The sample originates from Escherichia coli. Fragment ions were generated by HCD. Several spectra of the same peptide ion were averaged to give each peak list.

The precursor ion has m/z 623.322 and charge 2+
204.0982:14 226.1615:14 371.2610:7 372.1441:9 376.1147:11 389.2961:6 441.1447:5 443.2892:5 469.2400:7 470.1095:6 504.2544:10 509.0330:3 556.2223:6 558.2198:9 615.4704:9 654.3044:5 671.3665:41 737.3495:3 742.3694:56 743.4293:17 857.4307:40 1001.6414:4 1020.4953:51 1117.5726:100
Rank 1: KPYDAPNWVR
Estimated confidence: 0.99
Could also be: none
Mods: none
Elemental formula: C58H84N16O15
Intensity explained: 60%
Organism: Escherichia coli
Matched peaks:
226.1615,b2+
504.2544,b4+
654.3044,b6-H2O+
671.3665,y5+
857.4307,y7+
1020.4953,y8+
1117.5726,y9+